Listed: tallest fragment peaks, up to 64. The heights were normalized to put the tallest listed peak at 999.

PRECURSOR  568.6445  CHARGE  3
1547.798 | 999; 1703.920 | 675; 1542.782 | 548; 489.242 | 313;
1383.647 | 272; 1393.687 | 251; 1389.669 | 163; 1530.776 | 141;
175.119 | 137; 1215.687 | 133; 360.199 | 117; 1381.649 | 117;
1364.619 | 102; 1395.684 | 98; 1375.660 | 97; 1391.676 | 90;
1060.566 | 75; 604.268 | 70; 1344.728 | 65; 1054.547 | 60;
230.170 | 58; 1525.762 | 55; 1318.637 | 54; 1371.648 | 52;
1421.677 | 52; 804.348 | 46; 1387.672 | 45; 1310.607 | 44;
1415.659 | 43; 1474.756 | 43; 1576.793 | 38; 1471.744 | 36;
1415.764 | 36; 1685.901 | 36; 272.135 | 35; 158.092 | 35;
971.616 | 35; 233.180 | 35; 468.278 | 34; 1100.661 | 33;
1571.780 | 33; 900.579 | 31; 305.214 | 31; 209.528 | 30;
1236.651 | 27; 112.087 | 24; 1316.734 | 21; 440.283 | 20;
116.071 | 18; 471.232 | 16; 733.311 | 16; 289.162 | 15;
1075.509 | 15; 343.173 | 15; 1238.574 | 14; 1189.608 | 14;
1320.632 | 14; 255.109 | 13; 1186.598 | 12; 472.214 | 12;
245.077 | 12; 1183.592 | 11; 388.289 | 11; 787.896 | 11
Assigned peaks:
* 175.119 = y1
* 289.162 = y2
* 360.199 = y3
* 489.242 = y4
* 604.268 = y5
* 733.311 = y6
* 804.348 = y7
* 1236.651 = y8
* 468.278 = b1
* 900.579 = b2
* 971.616 = b3
* 1100.661 = b4
* 1215.687 = b5
* 1344.728 = b6
* 1415.764 = b7
* 158.092 = y1-NH3
* 272.135 = y2-NH3
* 343.173 = y3-NH3
* 471.232 = y4-H2O
* 472.214 = y4-NH3
* 440.283 = a1
* 1316.734 = a6
* 1703.920 = precursor
* 112.087 = imm. R-NH3
* 305.214 = whole tag
Match: [+304.2071]-YK[+304.2071]AEDEANR (0.99)
Modifications: a TMTpro tag on the N-terminus and a TMTpro tag on K2
Molecular formula: C61[13C]14H120N16[15N]4O24
Theoretical neutral mass: 1702.9135 Da
Intensity explained: 34%
Bonds covered: 8 of 8
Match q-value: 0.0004
Taxon: Python bivittatus
Residues the ladder does not order: none

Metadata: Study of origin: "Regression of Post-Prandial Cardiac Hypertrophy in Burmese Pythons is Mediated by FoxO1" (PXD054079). The sample under study is from Python bivittatus. Recorded for this sample: material: heart ventricle tissue; mixed: pooled feeding timepoints (TMT multiplex). Proteins were digested with trypsin. Spectra were acquired on Q Exactive HF-X. Multiply charged fragments may be listed at their singly charged m/z, since the data were charge-deconvoluted.